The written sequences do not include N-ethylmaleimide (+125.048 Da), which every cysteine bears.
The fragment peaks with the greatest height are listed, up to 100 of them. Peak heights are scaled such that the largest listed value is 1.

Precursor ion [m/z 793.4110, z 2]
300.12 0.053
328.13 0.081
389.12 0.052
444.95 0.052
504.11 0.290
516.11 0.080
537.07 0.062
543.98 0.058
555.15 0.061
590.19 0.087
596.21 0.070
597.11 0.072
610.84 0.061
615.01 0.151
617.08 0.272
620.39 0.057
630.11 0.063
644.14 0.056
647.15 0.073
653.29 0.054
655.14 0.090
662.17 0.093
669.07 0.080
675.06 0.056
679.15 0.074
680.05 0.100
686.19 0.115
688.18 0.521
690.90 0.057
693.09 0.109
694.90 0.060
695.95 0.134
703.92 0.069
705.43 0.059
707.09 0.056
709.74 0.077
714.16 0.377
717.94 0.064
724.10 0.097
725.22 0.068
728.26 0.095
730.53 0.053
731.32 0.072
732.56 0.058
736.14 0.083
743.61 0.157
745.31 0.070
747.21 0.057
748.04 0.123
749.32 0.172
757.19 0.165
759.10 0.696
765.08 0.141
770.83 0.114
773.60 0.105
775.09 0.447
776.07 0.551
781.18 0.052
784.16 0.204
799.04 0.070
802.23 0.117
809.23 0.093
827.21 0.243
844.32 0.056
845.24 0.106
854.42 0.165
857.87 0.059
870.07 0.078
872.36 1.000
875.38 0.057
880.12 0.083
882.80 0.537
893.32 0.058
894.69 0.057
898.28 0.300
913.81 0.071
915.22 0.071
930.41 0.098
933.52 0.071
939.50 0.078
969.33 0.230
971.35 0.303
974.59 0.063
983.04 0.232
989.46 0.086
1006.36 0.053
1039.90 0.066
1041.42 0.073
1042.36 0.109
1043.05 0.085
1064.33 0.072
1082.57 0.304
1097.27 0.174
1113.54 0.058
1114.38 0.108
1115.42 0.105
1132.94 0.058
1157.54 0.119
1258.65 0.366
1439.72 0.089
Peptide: VCTDAVLAAIDIEK
Certainty: almost certain
Lower-ranked matches: -
Modifications: only the fixed ones | Error: +0.3 ppm | Matched intensity: 46% | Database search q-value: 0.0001
Fragment assignments: 389.12 [y3], 504.11 [y4], 617.08 [y5], 688.18 [y6], 759.10 [y7], 872.36 [y8], 971.35 [y9], 1042.36 [y10], 1157.54 [y11], 1258.65 [y12], 328.13 [b2], 543.98 [b4], 615.01 [b5], 714.16 [b6], 827.21 [b7], 898.28 [b8], 969.33 [b9], 1082.57 [b10], 1439.72 [b13], 854.42 [y8-H2O], 597.11 [b5-H2O], 809.23 [b7-H2O], 1064.33 [b10-H2O], 300.12 [a2], 516.11 [a4], 686.19 [a6], 784.16 [p-H2O^2]

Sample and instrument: Proteolysis was carried out with trypsin. The spectra come from Orbitrap Fusion Lumos, and fragmentation was by CID. Fragments were measured at unit resolution, so match them within 0.5 m/z.